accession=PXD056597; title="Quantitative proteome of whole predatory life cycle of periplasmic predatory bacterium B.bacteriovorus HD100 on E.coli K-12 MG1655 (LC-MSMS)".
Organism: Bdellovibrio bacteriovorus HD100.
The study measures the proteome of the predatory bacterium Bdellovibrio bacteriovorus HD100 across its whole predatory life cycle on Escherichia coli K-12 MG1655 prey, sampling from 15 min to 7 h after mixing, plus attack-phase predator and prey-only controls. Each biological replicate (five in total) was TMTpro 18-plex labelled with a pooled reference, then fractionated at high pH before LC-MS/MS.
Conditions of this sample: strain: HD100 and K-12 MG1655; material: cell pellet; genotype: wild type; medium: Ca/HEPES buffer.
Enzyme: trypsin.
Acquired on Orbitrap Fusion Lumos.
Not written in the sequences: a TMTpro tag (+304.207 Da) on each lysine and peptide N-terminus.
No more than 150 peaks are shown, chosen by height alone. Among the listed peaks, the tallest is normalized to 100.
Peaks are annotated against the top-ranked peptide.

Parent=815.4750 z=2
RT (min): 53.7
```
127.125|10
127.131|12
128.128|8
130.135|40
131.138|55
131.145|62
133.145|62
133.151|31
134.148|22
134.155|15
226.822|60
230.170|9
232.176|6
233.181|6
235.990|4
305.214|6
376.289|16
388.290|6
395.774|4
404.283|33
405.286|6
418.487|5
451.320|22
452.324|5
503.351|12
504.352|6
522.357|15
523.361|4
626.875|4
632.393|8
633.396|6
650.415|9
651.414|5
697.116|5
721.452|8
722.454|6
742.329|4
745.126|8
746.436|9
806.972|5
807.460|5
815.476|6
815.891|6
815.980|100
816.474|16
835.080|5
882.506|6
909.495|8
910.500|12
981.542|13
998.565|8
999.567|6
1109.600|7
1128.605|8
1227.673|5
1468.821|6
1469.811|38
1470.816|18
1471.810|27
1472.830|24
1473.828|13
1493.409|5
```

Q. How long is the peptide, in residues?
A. The peptide has 9 residues.

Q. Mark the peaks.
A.
| m/z | ion |
|---|---|
| 451.32 | y1 +K |
| 522.36 | y2 +A |
| 650.42 | y3 +Q |
| 721.45 | y4 +A |
| 998.57 | y6 +NY |
| 404.28 | b1 +V |
| 503.35 | b2 +V |
| 632.39 | b3 +E |
| 746.44 | b4 +N |
| 909.50 | b5 +Y |
| 1109.60 | y7-H2O |
| 376.29 | a1 |
| 815.48 | parent++ |
| 305.21 | whole tag |
| 127.13 | reporter |
| 127.13 | reporter |
| 128.13 | reporter |
| 130.14 | reporter |
| 131.14 | reporter |
| 131.15 | reporter |
| 133.15 | reporter |
| 133.15 | reporter |
| 134.15 | reporter |
| 134.16 | reporter |
| 405.29 | b1 13C |
| 452.32 | y1 13C |
| 504.35 | b2 13C |
| 523.36 | y2 13C |
| 633.40 | b3 13C |
| 651.41 | y3 13C |
| 722.45 | y4 13C |
| 999.57 | y6 13C |

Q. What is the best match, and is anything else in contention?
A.
1. VVENYAQAK | 99%

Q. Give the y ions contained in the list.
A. y1, y2, y3, y4 and y6.